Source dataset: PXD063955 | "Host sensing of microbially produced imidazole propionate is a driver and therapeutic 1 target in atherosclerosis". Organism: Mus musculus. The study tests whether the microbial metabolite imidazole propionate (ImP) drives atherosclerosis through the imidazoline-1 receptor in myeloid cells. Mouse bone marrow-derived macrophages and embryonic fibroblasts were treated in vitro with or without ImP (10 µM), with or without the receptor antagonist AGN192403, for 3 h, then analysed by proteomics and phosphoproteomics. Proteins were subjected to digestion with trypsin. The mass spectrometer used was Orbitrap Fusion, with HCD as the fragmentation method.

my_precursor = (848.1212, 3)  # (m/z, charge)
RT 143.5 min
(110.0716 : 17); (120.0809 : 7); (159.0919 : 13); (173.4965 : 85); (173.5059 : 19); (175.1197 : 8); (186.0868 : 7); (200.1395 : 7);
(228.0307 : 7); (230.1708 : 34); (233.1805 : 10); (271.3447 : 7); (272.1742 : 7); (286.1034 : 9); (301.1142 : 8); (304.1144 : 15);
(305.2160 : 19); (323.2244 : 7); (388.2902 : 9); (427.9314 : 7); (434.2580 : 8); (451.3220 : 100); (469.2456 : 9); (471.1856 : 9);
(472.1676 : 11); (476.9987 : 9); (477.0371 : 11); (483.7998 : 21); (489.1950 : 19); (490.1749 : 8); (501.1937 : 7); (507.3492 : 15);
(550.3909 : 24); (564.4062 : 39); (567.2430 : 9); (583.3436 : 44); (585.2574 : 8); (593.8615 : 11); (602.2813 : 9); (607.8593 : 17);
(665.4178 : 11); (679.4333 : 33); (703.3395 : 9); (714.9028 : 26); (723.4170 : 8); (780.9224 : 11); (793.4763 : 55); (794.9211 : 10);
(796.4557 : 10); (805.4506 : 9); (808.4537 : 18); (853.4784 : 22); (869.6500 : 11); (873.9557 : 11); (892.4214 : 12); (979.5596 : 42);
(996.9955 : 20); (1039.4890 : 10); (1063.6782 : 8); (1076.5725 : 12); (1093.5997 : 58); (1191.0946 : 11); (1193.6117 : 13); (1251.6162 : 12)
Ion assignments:
  451.32 y1 +K(+304.21)
  550.39 y2 +V
  665.42 y3 +D
  796.46 y4 +M
  853.48 y5 +G
  483.80 b4 2+
  607.86 b6 2+ +TF
  714.90 b8 2+ +VD
  794.92 b9 2+ +C(+57.02)
  873.96 b11 2+ +TG
  997.00 b13 2+ +MD
  120.08 immonium F
  305.22 tag ion
Peptide candidates: {"(+304.21)-GK(+304.21)GDTFVDC(+57.02)TGMDVK(+304.21)": "firm, 99%"}
Theoretical neutral mass: 2541.3389 Da; Mass error: +1.1 ppm; Share of listed intensity explained: 26%; Bond coverage: 9 of 14; Taxon: Mus musculus; Order taken from the database: G1-D4, T5-F6, V7-D8